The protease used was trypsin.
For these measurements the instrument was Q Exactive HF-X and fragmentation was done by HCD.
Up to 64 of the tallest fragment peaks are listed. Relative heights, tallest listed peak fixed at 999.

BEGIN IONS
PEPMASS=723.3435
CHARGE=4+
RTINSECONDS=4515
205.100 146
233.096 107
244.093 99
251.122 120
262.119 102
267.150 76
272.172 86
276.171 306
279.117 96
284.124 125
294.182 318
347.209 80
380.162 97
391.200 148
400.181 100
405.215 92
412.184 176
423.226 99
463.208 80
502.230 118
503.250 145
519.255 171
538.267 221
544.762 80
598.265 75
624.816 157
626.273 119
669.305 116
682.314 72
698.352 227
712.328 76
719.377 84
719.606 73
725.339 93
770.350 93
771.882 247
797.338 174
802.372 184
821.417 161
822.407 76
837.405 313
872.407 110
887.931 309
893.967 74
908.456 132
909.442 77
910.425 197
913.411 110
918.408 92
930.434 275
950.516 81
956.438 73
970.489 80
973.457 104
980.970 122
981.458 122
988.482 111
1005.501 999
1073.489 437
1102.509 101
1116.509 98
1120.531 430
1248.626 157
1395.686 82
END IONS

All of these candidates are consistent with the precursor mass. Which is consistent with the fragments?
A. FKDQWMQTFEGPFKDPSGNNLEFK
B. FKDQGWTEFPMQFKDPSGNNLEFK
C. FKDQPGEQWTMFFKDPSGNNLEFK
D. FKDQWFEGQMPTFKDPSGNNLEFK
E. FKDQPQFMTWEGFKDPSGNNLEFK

Answer C: FKDQPGEQWTMFFKDPSGNNLEFK. b and y ion matches: 15 for A, 15 for B, 22 for C, 16 for D and 15 for E.

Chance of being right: 0.99
Annotation: 294.182 [y2], 423.226 [y3], 821.417 [y7], 908.456 [y8], 1005.501 [y9], 503.250 [y9++], 1120.531 [y10], 1248.626 [y11], 624.816 [y11++], 1395.686 [y12], 698.352 [y12++], 771.882 [y13++], 837.405 [y14++], 887.931 [y15++], 980.970 [y16++], 872.407 [y22+++], 276.171 [b2], 391.200 [b3], 519.255 [b4], 802.372 [b7], 930.434 [b8], 1116.509 [b9], 405.215 [y3-H2O], 988.482 [y9-NH3], 1102.509 [y10-H2O], 502.230 [b4-NH3], 913.411 [b8-NH3], 205.100 [internal TM-CO], 233.096 [internal TM], 244.093 [internal DQ], 251.122 [internal MF-CO], 279.117 [internal MF], 284.124 [internal PGE], 380.162 [internal TMF], 412.184 [internal QPGE], 538.267 [internal FFKD], 598.265 [internal PGEQW]